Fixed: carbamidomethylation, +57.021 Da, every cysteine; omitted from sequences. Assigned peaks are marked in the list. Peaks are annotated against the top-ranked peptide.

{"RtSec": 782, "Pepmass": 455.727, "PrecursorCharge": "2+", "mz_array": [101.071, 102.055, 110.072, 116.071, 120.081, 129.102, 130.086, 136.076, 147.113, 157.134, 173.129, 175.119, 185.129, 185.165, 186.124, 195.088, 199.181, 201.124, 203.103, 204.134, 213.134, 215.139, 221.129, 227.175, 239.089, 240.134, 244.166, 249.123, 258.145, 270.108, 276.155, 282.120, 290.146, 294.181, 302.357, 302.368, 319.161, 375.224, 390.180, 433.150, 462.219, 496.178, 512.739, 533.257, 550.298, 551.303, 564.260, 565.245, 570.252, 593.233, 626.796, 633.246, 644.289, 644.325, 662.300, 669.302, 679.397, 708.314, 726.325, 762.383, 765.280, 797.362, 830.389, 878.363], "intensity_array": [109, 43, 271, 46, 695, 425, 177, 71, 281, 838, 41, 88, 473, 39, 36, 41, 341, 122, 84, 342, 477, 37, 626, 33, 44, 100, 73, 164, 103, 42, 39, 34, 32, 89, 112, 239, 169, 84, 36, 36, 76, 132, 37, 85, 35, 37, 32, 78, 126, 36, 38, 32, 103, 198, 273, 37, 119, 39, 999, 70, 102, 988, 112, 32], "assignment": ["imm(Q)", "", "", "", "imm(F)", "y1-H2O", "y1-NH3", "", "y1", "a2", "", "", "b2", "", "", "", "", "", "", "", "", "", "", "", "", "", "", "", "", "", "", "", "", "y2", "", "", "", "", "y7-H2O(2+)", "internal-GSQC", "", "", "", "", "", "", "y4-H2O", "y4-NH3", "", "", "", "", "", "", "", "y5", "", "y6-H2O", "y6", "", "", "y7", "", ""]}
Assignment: IAGSQCFK (confident, 99%)
Mods: only the fixed ones
Elemental formula: C39H63N11O12S
Monoisotopic mass: 909.4378 Da
Matched intensity: 49%
Protein match: Elongation factor G (fusA, Q5ZYP6)
Protein positions: 587-594
Precursor neutral mass: 909.439 Da
Order not shown by the fragments: S4-C6

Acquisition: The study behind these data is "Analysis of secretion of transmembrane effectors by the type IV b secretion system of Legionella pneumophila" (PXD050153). The sample material stems from Legionella pneumophila. Cleaved with trypsin. Acquired on Q Exactive with HCD.